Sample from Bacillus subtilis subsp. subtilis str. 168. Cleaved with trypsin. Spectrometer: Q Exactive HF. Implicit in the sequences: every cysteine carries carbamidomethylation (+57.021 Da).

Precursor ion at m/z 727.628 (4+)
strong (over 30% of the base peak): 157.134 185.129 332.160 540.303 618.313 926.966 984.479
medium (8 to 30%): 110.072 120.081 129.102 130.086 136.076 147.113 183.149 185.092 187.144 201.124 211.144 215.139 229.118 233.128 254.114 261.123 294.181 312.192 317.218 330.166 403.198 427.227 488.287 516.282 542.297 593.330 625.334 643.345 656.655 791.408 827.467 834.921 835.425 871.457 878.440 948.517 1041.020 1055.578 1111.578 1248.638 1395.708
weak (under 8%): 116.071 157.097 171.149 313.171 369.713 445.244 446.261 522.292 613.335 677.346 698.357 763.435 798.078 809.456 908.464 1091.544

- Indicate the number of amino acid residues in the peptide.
  It contains 27 residues.

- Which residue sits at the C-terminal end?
  Lysine, i.e. K.

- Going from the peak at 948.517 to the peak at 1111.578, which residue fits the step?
  The interval measures 163.061 and matches tyrosine (Y), residue mass 163.063.

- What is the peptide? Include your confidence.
  IAPYAPLTLDPSSSVFHYGQAVFEGLK
Confidence: very high

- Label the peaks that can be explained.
  110.07 is immonium H, 120.08 is immonium F, 129.10 is y1-H2O, 130.09 is y1-NH3, 136.08 is immonium Y, 147.11 is y1, 157.10 is internal-PS-CO, 157.13 is a2, 183.15 is internal-PL-CO, 185.09 is internal-PS, 185.13 is b2, 187.14 is internal-LT-CO, 201.12 is internal-LD-CO, 211.14 is internal-PL, 215.14 is internal-LT, 229.12 is internal-LD, 233.13 is internal-PY-CO, 261.12 is internal-PY, 294.18 is internal-PLT-H2O, 312.19 is internal-PLT, 317.22 is y3, 330.17 is internal-TLD, 332.16 is internal-APY, 403.20 is internal-APYA, 445.24 is b4, 446.26 is y4, 488.29 is a5, 516.28 is b5, 540.30 is internal-PLTLD, 542.30 is internal-PYAPL, 593.33 is y5, 613.34 is b6, 618.31 is y17+++, 643.35 is internal-PYAPLT, 656.66 is y18+++, 698.36 is y12++, 763.44 is y7, 791.41 is y14++, 798.08 is y22+++, 809.46 is b8-H2O, 827.47 is b8, 834.92 is y15++, 835.43 is y15++ isotope, 878.44 is y16++, 908.46 is y25+++, 926.97 is y17++, 948.52 is y9, 984.48 is y18++, 1041.02 is y19++, 1055.58 is b10, 1091.54 is y20++, 1111.58 is y10, 1248.64 is y11, 1395.71 is y12

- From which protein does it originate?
  Branched-chain-amino-acid transaminase 1 (ilvE, O31461), residues 48 to 74.

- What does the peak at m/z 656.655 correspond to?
  The annotation at m/z 656.655 is y18+++, which stands for the last 18 residues (DPSSSVFHYGQAVFEGLK), charge 3+.

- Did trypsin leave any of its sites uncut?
  No missed cleavages.

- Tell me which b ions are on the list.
  b2, b4, b5, b6, b8 and b10.